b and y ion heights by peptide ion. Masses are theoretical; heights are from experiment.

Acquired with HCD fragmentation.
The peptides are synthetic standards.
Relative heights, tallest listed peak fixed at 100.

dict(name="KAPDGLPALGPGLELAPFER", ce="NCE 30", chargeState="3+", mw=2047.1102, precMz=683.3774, mz_values=np.array([175.119, 200.139, 226.119, 274.645, 297.192, 340.192, 375.711, 460.764, 509.290, 537.801, 548.283, 564.806, 582.325, 593.317, 594.343, 619.320, 658.864, 715.406, 732.404, 733.904, 750.414, 861.446, 863.499, 920.520, 974.531, 1031.552, 1074.594, 1128.605, 1185.626, 1187.678]), intensity_values=np.array([12.4, 6.8, 3.1, 21.9, 12.6, 11.5, 5.9, 10.7, 4.9, 17.7, 100.0, 71.7, 30.4, 22.6, 13.7, 81.0, 17.7, 8.1, 79.7, 9.1, 31.6, 75.3, 43.9, 52.7, 15.3, 20.2, 18.9, 23.0, 17.7, 7.9]), annotation=["y1", "b2", "y3++", "y4++", "b3", "b7++", "b8++", "b10++", "b11++", "b12++", "y4", "y10++", "b6", "y11++", "b13++", "y5", "b14++", "b15++", "y6", "y14++", "b8", "y7", "b9", "b10", "y8", "y9", "b12", "y10", "y11", "b13"])

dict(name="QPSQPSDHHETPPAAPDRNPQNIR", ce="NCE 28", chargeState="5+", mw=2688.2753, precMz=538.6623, mz_values=np.array([175.119, 226.119, 288.203, 313.151, 314.182, 370.532, 371.204, 394.211, 402.246, 449.254, 450.241, 482.592, 506.768, 538.262, 555.294, 590.813, 598.268, 604.975, 622.768, 626.331, 627.357, 650.301, 650.661, 671.295, 674.858, 688.316, 723.384, 750.365, 755.339, 773.908, 790.858, 838.429, 906.959, 1244.529]), intensity_values=np.array([2.5, 20.1, 0.7, 1.1, 3.2, 32.3, 5.0, 1.7, 2.9, 5.1, 1.7, 15.8, 5.0, 32.9, 100.0, 18.7, 1.5, 2.9, 4.2, 16.4, 3.8, 1.0, 6.1, 1.7, 13.6, 39.1, 8.4, 33.4, 11.4, 3.9, 1.9, 2.0, 1.6, 0.8]), annotation=["y1", "b2", "y2", "b3", "y5++", "y9+++", "y6++", "y10+++", "y3", "y7++", "y12+++", "y13+++", "y8++", "b5", "y9++", "y10++", "b17+++", "y16+++", "b11++", "y11++", "y5", "b18+++", "y17+++", "b12++", "y12++", "b19+++", "y13++", "y20+++", "b14++", "y14++", "b15++", "y15++", "y16++", "b11"])

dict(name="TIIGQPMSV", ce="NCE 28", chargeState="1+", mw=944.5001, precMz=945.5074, mz_values=np.array([205.118, 215.139, 328.223, 385.245, 433.212, 513.303, 731.376]), intensity_values=np.array([11.5, 18.0, 13.8, 7.3, 100.0, 11.8, 8.5]), annotation=["y2", "b2", "b3", "b4", "y4", "b5", "y7"])

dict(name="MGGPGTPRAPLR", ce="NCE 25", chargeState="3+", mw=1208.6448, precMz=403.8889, mz_values=np.array([175.119, 189.069, 246.091, 355.227, 385.256, 405.751, 434.262, 456.293, 482.788, 511.299, 539.809, 709.447]), intensity_values=np.array([2.0, 2.9, 1.3, 0.9, 0.2, 0.5, 3.0, 0.2, 8.5, 19.8, 100.0, 0.2]), annotation=["y1", "b2", "b3", "y6++", "y3", "y7++", "y8++", "y4", "y9++", "y10++", "y11++", "y6"])

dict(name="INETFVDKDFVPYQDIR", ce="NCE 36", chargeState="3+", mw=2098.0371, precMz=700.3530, mz_values=np.array([175.119, 228.134, 288.203, 357.177, 396.206, 403.230, 458.225, 531.289, 605.293, 694.352, 704.361, 791.405, 890.473, 1037.542, 1062.510, 1152.568, 1209.579, 1280.663, 1395.690, 1494.759]), intensity_values=np.array([18.7, 16.7, 79.9, 6.7, 9.3, 4.3, 6.0, 13.7, 12.0, 20.4, 4.6, 100.0, 7.6, 10.6, 8.3, 7.3, 3.5, 2.9, 5.4, 2.0]), annotation=["y1", "b2", "y2", "b3", "y6++", "y3", "b4", "y4", "b5", "y5", "b6", "y6", "y7", "y8", "b9", "y9", "b10", "y10", "y11", "y12"])

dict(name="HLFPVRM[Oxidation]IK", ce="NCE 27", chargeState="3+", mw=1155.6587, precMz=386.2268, mz_values=np.array([147.113, 248.139, 251.150, 260.197, 375.724, 380.231, 398.219, 407.232, 449.242, 453.765, 495.271, 505.784, 510.307, 563.333, 594.340, 662.402, 759.455, 897.476, 906.523]), intensity_values=np.array([31.8, 8.4, 100.0, 4.4, 28.0, 99.4, 53.2, 3.6, 36.5, 76.7, 4.9, 14.6, 48.3, 7.0, 1.3, 4.8, 42.0, 1.5, 1.6]), annotation=["y1", "b4++", "b2", "y2", "b6++", "y6++", "b3", "y3", "b7++", "y7++", "b4", "b8++", "y8++", "y4", "b5", "y5", "y6", "b7", "y7"])

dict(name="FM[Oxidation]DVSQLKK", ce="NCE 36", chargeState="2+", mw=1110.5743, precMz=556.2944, mz_values=np.array([147.113, 275.208, 295.111, 388.292, 410.138, 482.760, 509.206, 516.350, 603.382, 702.451, 817.478, 964.513]), intensity_values=np.array([29.4, 39.2, 22.4, 21.5, 31.8, 12.7, 3.3, 8.0, 53.7, 35.7, 100.0, 14.7]), annotation=["y1", "y2", "b2", "y3", "b3", "y8++", "b4", "y4", "y5", "y6", "y7", "y8"])

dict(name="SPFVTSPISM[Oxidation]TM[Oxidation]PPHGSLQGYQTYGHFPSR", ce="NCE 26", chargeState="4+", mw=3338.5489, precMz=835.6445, mz_values=np.array([175.119, 185.092, 322.169, 332.160, 359.204, 431.229, 506.272, 532.277, 619.309, 643.331, 676.994, 700.353, 837.711, 849.405, 863.416, 875.406, 907.756, 917.935, 936.767, 964.464, 966.461, 970.450, 1003.472, 1014.987, 1052.495, 1088.505, 1092.522, 1139.029, 1256.063, 1312.605, 1312.607, 1361.131]), intensity_values=np.array([1.3, 12.4, 2.9, 38.4, 11.8, 29.2, 2.9, 10.8, 7.8, 2.2, 7.8, 8.7, 13.8, 3.1, 5.5, 3.1, 100.0, 2.1, 28.4, 7.9, 6.5, 26.9, 5.6, 38.3, 2.5, 6.1, 3.3, 8.8, 16.2, 5.2, 5.2, 3.2]), annotation=["y1", "b2", "y5++", "b3", "y3", "b4", "y4", "b5", "b6", "y5", "y18+++", "y6", "y22+++", "y15++", "y7", "y23+++", "y24+++", "y16++", "y25+++", "y8", "y17++", "y26+++", "y27+++", "y18++", "y28+++", "y19++", "y9", "y20++", "y22++", "y23++", "y11", "y24++"])

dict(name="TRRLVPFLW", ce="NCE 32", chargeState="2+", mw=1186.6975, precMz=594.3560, mz_values=np.array([205.097, 258.156, 264.174, 313.708, 318.181, 362.235, 414.257, 435.769, 492.311, 527.341, 543.832, 562.302, 626.410, 661.371, 870.531, 930.556, 983.615]), intensity_values=np.array([76.8, 4.3, 2.5, 8.1, 52.0, 10.1, 10.8, 69.4, 100.0, 6.9, 7.7, 44.0, 32.6, 8.0, 18.9, 12.3, 16.2]), annotation=["y1", "b2", "b4++", "b5++", "y2", "b6++", "b3", "b7++", "b8++", "b4", "y8++", "y4", "b5", "y5", "b7", "y7", "b8"])

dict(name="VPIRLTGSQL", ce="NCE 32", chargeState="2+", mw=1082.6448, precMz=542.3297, mz_values=np.array([132.102, 197.128, 260.160, 412.753, 466.314, 476.782, 492.795, 579.398, 680.445, 737.467, 774.447, 824.499, 887.531, 952.557, 984.584]), intensity_values=np.array([73.4, 53.5, 23.9, 13.0, 20.4, 20.0, 44.6, 19.2, 35.9, 45.2, 27.3, 100.0, 50.3, 78.5, 92.3]), annotation=["y1", "b2", "y2", "b8++", "b4", "b9++", "y9++", "b5", "b6", "b7", "y7", "b8", "y8", "b9", "y9"])